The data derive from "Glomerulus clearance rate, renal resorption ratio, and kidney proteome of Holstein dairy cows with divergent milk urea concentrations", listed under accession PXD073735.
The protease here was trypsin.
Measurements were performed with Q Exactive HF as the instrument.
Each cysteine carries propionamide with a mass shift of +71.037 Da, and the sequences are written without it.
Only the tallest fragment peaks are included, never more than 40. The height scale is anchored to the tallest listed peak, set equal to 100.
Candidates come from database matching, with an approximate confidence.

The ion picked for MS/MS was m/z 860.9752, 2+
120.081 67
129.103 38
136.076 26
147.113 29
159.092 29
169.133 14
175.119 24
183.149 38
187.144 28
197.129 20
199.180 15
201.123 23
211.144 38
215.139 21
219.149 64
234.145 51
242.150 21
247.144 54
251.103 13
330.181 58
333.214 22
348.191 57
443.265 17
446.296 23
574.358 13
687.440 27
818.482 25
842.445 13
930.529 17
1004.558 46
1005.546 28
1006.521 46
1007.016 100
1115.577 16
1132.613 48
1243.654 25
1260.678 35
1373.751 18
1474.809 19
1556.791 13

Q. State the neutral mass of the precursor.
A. 1719.936 Da, which is the difference m/z − 1.00728 multiplied by 2.

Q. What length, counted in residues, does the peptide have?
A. Residues: 14.

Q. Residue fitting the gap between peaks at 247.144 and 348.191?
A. The peaks are 101.047 apart, matching threonine (T) with residue mass 101.048.

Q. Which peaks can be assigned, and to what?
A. 120.081 [immonium F], 129.103 [y_1-H2O], 147.113 [y_1], 159.092 [immonium W], 187.144 [int TL-CO], 197.129 [int TL-H2O], 201.123 [int VT], 215.139 [int TL], 219.149 [a_2], 234.145 [y_2], 242.150 [int LQ], 247.144 [b_2], 330.181 [b_3-H2O], 333.214 [y_3], 348.191 [b_3], 443.265 [b_4-H2O], 446.296 [y_4], 574.358 [y_5], 687.440 [y_6], 818.482 [y_7], 1004.558 [y_8], 1132.613 [y_9], 1243.654 [y_10-NH3], 1260.678 [y_10], 1373.751 [y_11], 1474.809 [y_12]

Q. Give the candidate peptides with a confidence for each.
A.
1) FVTLQQWMLQLVSK (0.99)

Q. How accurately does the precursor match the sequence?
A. The calculated m/z equals 860.9764; accordingly, the error equals -1.4 ppm.

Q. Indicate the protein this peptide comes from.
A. ATP synthase F(0) complex subunit a (MT-ATP6, P00847), residues 42 to 55 (shared; other genes: 2).

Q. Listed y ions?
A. y1, y2, y3, y4, y5, y6, y7, y8, y9, y10, y11 and y12.

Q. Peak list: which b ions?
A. b2 and b3.